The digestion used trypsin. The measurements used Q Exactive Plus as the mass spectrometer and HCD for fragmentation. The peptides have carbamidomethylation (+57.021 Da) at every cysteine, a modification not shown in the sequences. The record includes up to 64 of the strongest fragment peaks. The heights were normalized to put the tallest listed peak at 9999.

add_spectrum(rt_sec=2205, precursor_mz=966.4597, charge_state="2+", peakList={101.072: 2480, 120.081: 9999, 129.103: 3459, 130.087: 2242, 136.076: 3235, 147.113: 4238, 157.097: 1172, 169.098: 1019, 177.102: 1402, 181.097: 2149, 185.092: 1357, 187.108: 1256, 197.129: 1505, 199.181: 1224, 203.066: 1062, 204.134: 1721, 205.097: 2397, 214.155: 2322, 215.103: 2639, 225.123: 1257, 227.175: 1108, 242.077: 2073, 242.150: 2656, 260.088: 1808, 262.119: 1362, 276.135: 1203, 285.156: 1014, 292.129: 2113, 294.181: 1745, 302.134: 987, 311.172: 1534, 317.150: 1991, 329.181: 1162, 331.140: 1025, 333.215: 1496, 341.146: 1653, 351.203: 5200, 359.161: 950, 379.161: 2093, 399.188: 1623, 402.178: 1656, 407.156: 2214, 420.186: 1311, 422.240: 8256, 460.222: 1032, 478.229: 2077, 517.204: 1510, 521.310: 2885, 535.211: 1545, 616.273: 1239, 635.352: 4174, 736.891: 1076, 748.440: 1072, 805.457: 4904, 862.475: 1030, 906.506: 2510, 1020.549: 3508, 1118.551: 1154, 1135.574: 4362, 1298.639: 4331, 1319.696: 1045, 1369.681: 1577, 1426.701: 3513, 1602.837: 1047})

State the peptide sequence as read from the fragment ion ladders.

The precursor m/z of 966.4597 at charge 2+ translates to a neutral mass of 1930.905 Da.

With water plus a proton (19.018) as the starting point, the y ladder from the C-terminus reads:
y1 147.113: +128.095 = K
y2 294.181: +147.068 = F
y3 351.203: +57.022 = G
y4 422.240: +71.037 = A
y5 521.310: +99.070 = V
y6 635.352: +114.042 = N
y7 748.440: +113.088 = L/I
y8 805.457: +57.017 = G
y9 906.506: +101.049 = T
y10 1020.549: +114.043 = N
y11 1135.574: +115.025 = D
y12 1298.639: +163.065 = Y
y13 1369.681: +71.042 = A
y14 1426.701: +57.020 = G
Step from the last y ion to MH+: 505.21 = residues not identified by this step

b ladder as read from the N-terminus, with a proton (1.007) as the base:
b2 215.103: +214.096 = perhaps D + V (order unknown)
b3 302.134: +87.031 = S
b4 359.161: +57.027 = G

Across the two ladders, b 359.161 to the complement of y 1426.701: 147.06 = F

What the steps support is [214.096 Da]SGFGAYDNTGLNVAGFK; they leave the rest open. I and L are not distinguished.

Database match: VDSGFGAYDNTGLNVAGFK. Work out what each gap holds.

VD weighs 214.095, for the gap of 214.096.
Calculated mass 1930.906 Da; observed 1930.905 Da.

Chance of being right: 99%
Identified fragments: Imm-F 120.081, y1-H2O 129.103, y1-NH3 130.087, Imm-Y 136.076, y1 147.113, internal GF-CO 177.102, a2 187.108, internal DS 203.066, internal GF 205.097, b2 215.103, internal DSG-H2O 242.077, internal DSG 260.088, internal GFG 262.119, internal FGA 276.135, internal GLN 285.156, internal SGF 292.129, y2 294.181, b3 302.134, b4-H2O 341.146, y3 351.203, b4 359.161, internal DSGF 407.156, y4 422.240, y5 521.310, b7-H2O 616.273, y6 635.352, y7 748.440, y8 805.457, y9 906.506, y10 1020.549, y11-NH3 1118.551, y11 1135.574, y12 1298.639, y13 1369.681, y14 1426.701